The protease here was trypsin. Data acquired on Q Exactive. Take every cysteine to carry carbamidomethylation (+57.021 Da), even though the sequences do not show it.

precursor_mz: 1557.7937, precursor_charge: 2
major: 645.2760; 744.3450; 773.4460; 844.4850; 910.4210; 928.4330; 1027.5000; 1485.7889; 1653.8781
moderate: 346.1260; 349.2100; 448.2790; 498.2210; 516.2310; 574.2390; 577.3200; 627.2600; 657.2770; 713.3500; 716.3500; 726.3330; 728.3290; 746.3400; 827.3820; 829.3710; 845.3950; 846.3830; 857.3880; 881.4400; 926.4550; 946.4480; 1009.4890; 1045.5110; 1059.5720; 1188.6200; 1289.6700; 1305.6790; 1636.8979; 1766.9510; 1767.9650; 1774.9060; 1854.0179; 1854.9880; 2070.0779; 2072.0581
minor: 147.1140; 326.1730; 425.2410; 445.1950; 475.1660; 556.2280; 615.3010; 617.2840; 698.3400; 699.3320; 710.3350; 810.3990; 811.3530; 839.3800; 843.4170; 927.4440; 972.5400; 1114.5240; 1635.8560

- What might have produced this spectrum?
  AVESEEVTTVSESLPAPVTESQAPVEVTTK, probability 99%

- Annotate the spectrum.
  y16 1653.8781, y7 773.4460, y14 1485.7889, b10-H2O 1027.5000, b7 744.3450, b6 645.2760, y8 844.4850, b9-H2O 928.4330, y20 2070.0779, y10 1059.5720, y3 349.2100, y12 1289.6700, b8-H2O 827.3820, y17 M+1 1767.9650, y18 1854.0179, y5 577.3200, y4 448.2790, b8 845.3950, b5-H2O 498.2210, b7-H2O 726.3330, y17 1766.9510, int(ESE) 346.1260, b5 516.2310, b9 946.4480, b6-H2O 627.2600, y11 1188.6200, b10 1045.5110, a7 716.3500, y16-H2O 1635.8560, int(VESE) 445.1950, int(PVE) 326.1730, y9 972.5400, b11-H2O 1114.5240, y1 147.1140, int(PVEV) 425.2410, a6 617.2840

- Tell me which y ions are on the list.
  y1, y3, y4, y5, y7, y8, y9, y10, y11, y12, y14, y16, y17, y18 and y20.

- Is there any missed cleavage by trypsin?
  Missed cleavages: none.

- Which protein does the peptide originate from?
  Cytosolic calcium-binding protein 1 (CCaP1, Q9SXE9), residues 24 to 53.